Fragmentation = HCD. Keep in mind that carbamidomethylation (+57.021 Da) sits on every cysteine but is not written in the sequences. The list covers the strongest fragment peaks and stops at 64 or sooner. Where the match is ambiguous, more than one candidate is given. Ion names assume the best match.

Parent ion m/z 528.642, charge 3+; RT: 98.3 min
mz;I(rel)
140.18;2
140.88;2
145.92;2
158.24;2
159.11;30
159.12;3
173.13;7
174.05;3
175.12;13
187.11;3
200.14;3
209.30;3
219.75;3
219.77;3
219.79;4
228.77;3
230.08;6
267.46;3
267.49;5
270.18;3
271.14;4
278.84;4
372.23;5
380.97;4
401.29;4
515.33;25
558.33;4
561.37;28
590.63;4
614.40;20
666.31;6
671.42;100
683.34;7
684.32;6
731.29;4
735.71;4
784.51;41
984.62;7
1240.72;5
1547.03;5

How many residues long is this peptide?
15 amino acid residues.

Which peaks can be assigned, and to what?
  175.12 y1 +R
  401.29 y3 +LI
  515.33 y4 +N
  614.40 y5 +V
  671.42 y6 +G
  784.51 y7 +I
  984.62 y9 +TV
  187.11 b2 +SV
  683.34 b7-H2O
  684.32 b7-NH3
  159.11 a2
  230.08 int DN
  270.18 int VIG
  271.14 int GVN

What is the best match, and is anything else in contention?
1. SVDNLATVIGVNLIR | secure, 99%

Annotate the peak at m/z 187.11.
Peak at m/z 187.11, assigned b2: the first 2 residues (SV), charge 1+.

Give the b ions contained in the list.
b2.

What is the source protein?
Rho GTPase-activating protein 25 (ARHGAP25, P42331), residues 308 to 322.